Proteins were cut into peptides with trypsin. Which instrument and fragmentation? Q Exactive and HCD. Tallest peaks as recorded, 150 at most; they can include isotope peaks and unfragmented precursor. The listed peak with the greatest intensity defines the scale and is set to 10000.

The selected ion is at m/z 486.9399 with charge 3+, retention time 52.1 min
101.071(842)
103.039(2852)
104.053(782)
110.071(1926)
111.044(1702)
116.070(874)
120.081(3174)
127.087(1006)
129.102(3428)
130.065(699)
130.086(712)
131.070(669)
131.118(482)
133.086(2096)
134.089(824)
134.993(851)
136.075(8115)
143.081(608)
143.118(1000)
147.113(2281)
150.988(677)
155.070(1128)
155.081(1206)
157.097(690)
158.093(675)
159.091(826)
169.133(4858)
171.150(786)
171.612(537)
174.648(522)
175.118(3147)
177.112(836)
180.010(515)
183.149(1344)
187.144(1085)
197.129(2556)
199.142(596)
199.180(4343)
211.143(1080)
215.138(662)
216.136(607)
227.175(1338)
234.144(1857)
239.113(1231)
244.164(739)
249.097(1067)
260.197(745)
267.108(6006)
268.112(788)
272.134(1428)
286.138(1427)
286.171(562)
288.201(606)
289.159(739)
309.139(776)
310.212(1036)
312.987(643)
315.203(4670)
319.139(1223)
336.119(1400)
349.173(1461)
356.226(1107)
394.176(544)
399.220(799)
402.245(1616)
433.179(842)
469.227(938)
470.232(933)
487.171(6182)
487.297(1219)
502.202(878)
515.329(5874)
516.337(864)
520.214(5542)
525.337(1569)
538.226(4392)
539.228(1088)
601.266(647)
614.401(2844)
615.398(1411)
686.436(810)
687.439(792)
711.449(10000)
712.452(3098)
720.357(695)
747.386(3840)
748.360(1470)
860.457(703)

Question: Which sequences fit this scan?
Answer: HEPSSPLPVLLNR (0.99)

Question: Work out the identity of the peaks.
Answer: 711.45: y6, 267.11: b2, 515.33: y4, 520.21: b5-H2O, 538.23: b5, 175.12: y1, 712.45: y6 isotope, 614.40: y5, 110.07: H immonium, 402.25: y3, 748.36: b7, 272.13: y2-NH3, 615.40: y5 isotope, 239.11: a2, 356.23: y6^2+, 539.23: b5 isotope, 249.10: b2-H2O, 310.21: int. LPV, 516.34: y4 isotope, 433.18: b4-H2O, 268.11: b2 isotope, 309.14: b6-H2O^2+, 289.16: y2, 158.09: y1-NH3

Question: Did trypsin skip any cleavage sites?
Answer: No missed sites.

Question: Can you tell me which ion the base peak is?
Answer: Peak at m/z 711.449, assigned y6: the last 6 residues (PVLLNR), charge 1+.